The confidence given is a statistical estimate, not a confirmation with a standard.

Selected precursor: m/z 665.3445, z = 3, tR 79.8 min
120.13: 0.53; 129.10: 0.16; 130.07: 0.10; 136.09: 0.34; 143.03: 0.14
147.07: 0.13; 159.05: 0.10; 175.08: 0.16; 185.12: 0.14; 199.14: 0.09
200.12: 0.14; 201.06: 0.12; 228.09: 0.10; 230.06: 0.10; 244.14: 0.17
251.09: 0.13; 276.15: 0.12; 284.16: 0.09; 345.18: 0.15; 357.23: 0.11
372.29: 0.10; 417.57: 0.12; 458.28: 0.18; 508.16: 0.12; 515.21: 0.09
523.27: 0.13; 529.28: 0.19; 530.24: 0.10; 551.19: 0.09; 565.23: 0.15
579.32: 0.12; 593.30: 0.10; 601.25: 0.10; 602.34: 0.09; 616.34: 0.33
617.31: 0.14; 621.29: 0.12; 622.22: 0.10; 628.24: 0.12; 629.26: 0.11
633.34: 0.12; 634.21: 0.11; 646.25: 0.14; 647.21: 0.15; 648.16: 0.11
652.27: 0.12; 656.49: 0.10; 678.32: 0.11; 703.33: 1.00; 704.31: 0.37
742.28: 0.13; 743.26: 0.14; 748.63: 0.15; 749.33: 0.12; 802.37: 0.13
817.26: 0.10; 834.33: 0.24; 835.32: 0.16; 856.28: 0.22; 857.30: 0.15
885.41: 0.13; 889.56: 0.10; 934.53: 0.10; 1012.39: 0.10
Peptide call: STFQSILGEDNVSSALAVR (99%)
Modifications: none; Monoisotopic mass: 1993.0116 Da; Precursor error: +0.0 ppm; Backbone bonds with an ion: 9 of 18; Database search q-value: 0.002; Order not fixed by the main ion series: S1-S5, I6-G8, E9-N11, A17-V18
Peak assignments: 175.08: y1 | 345.18: y3 | 458.28: y4 | 529.28: y5 | 616.34: y6 | 703.33: y7 | 802.37: y8 | 551.19: b5 | 834.33: b8 | 647.21: b6-NH3 | 749.33: a7 | 646.25: b6-H2O or b12^2 | 120.13: imm F | 617.31: y6 M+1 | 704.31: y7 M+1 | 835.32: b8 M+1

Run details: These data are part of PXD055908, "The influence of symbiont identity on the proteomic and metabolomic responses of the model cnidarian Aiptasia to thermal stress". The sample was sourced from Exaiptasia diaphana. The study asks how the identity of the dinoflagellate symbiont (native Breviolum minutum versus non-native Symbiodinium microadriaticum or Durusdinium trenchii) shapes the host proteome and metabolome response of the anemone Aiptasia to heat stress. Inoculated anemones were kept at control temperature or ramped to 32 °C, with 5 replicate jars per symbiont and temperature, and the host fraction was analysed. Experimental condition: material: host tissue fraction (symbionts removed). The proteins had been digested by trypsin. MS/MS on Orbitrap Fusion Lumos, fragmentation by HCD. MS2 resolution: low (0.5 m/z tolerance).